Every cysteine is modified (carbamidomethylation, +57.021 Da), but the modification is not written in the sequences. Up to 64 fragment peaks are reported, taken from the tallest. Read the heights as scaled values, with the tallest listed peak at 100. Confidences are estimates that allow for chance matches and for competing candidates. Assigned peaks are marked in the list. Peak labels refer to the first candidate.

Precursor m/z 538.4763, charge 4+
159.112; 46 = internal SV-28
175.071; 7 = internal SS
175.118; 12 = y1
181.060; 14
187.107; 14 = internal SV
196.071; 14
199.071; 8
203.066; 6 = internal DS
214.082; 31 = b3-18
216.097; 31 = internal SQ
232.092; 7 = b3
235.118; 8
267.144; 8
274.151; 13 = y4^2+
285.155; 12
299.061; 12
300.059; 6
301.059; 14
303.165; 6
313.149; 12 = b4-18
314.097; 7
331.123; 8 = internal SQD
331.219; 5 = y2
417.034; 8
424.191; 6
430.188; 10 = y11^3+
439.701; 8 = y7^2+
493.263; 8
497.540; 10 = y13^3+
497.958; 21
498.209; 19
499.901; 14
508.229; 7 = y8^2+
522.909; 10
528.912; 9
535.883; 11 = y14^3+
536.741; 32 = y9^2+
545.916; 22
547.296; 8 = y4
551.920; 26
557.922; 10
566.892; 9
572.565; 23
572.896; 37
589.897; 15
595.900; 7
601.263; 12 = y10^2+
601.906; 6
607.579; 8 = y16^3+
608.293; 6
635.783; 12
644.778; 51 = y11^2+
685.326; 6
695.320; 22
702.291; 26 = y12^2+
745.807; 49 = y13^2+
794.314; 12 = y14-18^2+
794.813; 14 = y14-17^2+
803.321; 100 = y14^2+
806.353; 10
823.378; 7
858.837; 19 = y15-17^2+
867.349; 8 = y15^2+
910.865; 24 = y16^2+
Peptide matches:
  GSSVSQDSDSEGHSEDSERR (0.99)
Modified residues: none
Calculated monoisotopic mass: 2149.8744 Da
Explained intensity: 59%
Bond coverage: 14 of 19
Taxon: Homo sapiens
Observed mass: 2149.876 Da

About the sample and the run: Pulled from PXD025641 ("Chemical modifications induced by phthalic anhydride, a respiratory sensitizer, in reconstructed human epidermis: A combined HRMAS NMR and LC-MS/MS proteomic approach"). Source species: Homo sapiens. Sample details: material: reconstructed human epidermis. Proteins were cut into peptides with trypsin. Tandem mass spectra were obtained on Q Exactive HF.